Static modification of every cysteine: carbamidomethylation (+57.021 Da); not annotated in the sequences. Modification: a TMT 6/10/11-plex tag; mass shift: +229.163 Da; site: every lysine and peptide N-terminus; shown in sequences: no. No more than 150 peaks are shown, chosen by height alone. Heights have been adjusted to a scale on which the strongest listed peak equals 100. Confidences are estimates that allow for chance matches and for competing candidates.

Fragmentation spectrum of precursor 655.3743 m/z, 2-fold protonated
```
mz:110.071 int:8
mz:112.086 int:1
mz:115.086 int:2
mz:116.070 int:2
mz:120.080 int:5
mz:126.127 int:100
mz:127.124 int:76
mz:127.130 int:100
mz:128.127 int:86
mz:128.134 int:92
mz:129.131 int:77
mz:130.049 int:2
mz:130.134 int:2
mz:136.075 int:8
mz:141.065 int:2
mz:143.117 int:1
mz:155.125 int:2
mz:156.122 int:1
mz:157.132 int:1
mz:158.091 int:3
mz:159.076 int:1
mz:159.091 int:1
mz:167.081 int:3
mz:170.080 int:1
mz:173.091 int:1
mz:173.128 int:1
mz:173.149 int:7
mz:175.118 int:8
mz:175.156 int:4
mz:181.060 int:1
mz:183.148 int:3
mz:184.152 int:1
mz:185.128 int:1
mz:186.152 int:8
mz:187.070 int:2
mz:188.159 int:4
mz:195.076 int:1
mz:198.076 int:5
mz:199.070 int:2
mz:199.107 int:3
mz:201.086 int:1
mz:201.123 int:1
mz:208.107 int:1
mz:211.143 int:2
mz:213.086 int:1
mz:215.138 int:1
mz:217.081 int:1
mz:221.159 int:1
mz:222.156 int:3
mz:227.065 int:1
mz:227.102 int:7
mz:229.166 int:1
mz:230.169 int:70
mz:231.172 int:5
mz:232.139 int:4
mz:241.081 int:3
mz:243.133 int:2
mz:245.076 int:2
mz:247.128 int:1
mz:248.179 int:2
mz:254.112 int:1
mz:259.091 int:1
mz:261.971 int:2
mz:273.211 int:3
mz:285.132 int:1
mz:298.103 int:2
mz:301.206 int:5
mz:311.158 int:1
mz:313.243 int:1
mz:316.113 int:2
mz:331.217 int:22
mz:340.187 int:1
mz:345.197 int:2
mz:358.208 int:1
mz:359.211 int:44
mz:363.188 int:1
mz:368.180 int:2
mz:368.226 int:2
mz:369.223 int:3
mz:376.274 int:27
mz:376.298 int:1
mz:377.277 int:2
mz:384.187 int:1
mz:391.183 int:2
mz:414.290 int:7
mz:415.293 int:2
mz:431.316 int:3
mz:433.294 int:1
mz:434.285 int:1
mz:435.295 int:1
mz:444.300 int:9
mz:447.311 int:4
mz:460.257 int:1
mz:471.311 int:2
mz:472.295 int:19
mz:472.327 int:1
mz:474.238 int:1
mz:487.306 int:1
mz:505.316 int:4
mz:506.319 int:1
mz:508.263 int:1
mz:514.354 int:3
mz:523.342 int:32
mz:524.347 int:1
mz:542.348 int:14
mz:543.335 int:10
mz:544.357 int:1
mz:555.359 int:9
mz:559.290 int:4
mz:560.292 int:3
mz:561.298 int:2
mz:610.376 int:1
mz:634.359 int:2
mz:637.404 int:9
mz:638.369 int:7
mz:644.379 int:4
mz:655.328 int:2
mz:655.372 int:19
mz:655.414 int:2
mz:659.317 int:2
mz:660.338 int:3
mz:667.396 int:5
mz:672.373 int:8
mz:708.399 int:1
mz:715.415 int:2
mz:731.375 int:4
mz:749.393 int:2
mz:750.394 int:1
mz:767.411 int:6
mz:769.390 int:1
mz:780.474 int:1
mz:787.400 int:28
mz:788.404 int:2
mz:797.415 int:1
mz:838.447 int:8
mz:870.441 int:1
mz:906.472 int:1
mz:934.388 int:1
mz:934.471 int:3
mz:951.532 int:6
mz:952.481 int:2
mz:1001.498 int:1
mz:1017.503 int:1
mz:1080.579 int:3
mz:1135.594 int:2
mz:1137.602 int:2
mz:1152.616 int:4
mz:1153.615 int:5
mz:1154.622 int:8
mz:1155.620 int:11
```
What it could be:
  EIAQ[+0.9840]DFK 0.99
Modifications: deamidation on Q4
Formula: C54[13C]8H98N10[15N]2O18
Calculated monoisotopic mass: 1308.7331 Da
Backbone bonds with an ion: 6 of 6
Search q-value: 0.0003
Measured neutral mass: 1308.734 Da
Ions assigned: 120.080 imm(F); 126.127 tag reporter; 127.124 tag reporter; 127.130 tag reporter; 128.127 tag reporter; 128.134 tag reporter; 129.131 tag reporter; 130.134 tag reporter; 157.132 int. IA-28; 173.091 int. AQ[+0.9840]-28; 185.128 int. IA; 201.086 int. AQ[+0.9840]; 217.081 int. Q[+0.9840]D-28; 230.169 cleaved tag; 231.172 cleaved tag M+1; 245.076 int. Q[+0.9840]D; 316.113 int. AQ[+0.9840]D; 331.217 a1; 359.211 b1; 376.274 y1; 377.277 y1 M+1; 444.300 a2; 472.295 b2; 523.342 y2; 524.347 y2 M+1; 543.335 b3; 638.369 y3; 644.379 a4; 655.372 precursor^2+; 672.373 b4; 749.393 y4-18; 750.394 y4-18 M+1; 767.411 y4; 769.390 b5-18; 787.400 b5; 788.404 b5 M+1; 838.447 y5; 906.472 a6; 934.471 b6; 951.532 y6

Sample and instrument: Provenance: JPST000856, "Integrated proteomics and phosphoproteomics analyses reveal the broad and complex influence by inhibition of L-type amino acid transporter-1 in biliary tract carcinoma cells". The sample was prepared from Homo sapiens. Experimental condition: strain: HuCCT1; material: biliary tract cancer cells; extract: whole proteome. Proteins were subjected to digestion with trypsin. Instrument used: Q Exactive.